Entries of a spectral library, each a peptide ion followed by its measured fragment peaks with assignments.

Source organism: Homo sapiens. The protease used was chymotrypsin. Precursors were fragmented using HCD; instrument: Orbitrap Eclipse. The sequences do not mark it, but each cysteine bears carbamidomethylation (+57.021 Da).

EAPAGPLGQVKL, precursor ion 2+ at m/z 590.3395
120.08 13
129.10 46
132.10 7 y1
136.08 11
141.10 19 internal AP-CO
155.08 15 internal GP
169.10 23 internal AP
173.09 23 a2
182.08 9
183.08 6 b2-H2O
188.07 7
201.09 13 b2
201.12 7
205.10 6
226.12 16 internal PAG
228.17 6 internal VK
229.15 10
243.13 10
260.20 22 y2
268.17 8 internal GPL
279.13 12
280.13 16 b3-H2O
286.18 7
315.13 7
319.14 7
351.17 7 b4-H2O
396.22 8 internal PLGQ
408.19 8 b5-H2O
420.19 6
433.76 7
436.26 7 internal PAGPL
490.30 100 y10++
495.29 8 internal PLGQV
544.35 17 y5
621.34 19
720.40 27
754.48 33 y7
811.50 72 y8
882.54 40 y9
979.59 33 y10
Confidence: 99%

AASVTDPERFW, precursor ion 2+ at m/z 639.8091
120.08 8 immonium F
129.10 15
136.08 12
141.10 4
143.08 9 b2
159.11 13 internal SV-CO
169.10 7 internal SV-H2O
181.56 9
187.11 7 internal SV
188.07 6
201.12 6 internal VT
212.10 21 b3-H2O
216.11 9
230.11 13 b3
240.13 23
244.11 40
247.07 13
265.08 7
268.17 4
280.11 5
283.18 8
297.16 7
301.19 4
308.11 10
311.17 8 b4-H2O
311.21 10
339.20 27
367.68 5 y5++
382.24 9
396.22 8
410.24 31
470.30 27
481.31 10
508.27 4 y3
509.31 15
734.36 100 y5
849.39 18 y6
950.44 42 y7
1049.52 5 y8
1136.54 12 y9
Confidence: 99%

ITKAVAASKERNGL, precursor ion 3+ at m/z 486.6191
129.10 91
142.12 15
143.12 13
171.11 15 y2-H2O
187.14 41 a2
215.14 16 b2
230.15 25 internal TK
242.15 10 internal AVA
283.18 7 internal TKA-H2O
299.21 7 internal KAV
301.19 13 internal TKA
327.20 7
370.25 9 internal KAVA
402.22 11 y7++
409.57 12
415.24 10 y12+++
437.74 13 y8++
448.92 20 y13+++
459.27 17 y4
471.29 7
473.26 34 y9++
522.79 34 y10++
558.31 81 y11++
565.82 7
573.29 8
588.31 53 y5
613.35 8 y12-H2O++
613.85 14 y12-NH3++
622.36 93 y12++
663.88 13 b13++
672.88 85 y13++
716.40 29 y6
785.42 7 y7-H2O
786.41 8 y7-NH3
803.44 65 y7
874.47 61 y8
928.49 8 y9-NH3
945.51 100 y9
1044.58 38 y10
1115.61 51 y11
Confidence: 99%

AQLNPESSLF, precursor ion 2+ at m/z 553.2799
120.08 72 immonium F
129.10 6
166.09 100 y1
173.13 12 internal SL-CO
183.08 14 b2-NH3
199.11 10 internal PE-CO
200.10 60 b2
201.12 8 internal SL
212.10 6 internal NP
227.10 22 internal PE
228.13 7 internal LN
270.14 8
279.17 20 y2
296.12 12 internal PES-H2O
313.19 18 b3
314.14 22 internal PES
327.17 8
339.17 5
341.15 8 internal NPE
356.19 6 internal QLN
365.15 9
382.21 11
383.16 14
401.17 10 internal PESS
410.21 6 b4-NH3
427.23 37 b4
486.26 10
496.24 14
514.25 10 internal PESSL
524.28 9 b5
636.30 6 b6-NH3
653.33 7 b6
679.33 20 y6
695.34 5
713.35 7
722.35 9 b7-H2O
791.37 7
792.36 9
809.38 18 b8-H2O
827.39 23 b8
Confidence: 99%

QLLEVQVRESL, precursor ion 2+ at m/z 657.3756
120.08 25
129.10 61
133.06 21
136.08 27
166.09 15
173.06 23
181.57 20
187.14 18
190.08 17
196.14 32
197.13 29
201.12 21 y2-H2O
214.16 58 a2
215.14 21 internal LE-CO
224.14 30 b2-H2O
226.12 14
227.10 21
229.12 17 internal EV
229.15 15
240.13 21
242.15 38 b2
243.13 40 internal LE
244.13 14
298.14 25
327.20 21 internal VQV
338.21 24 b3-NH3
342.20 18 internal LEV
467.25 21 b4-NH3
504.28 24 y4
603.35 24 y5
648.37 55 precursor-H2O++
648.87 65 precursor-H2O++ 13C
662.35 16
731.41 68 y6
830.47 79 y7
922.37 16
941.50 14 y8-H2O
942.50 16 y8-H2O 13C
959.52 78 y8
1072.60 100 y9
Confidence: 99%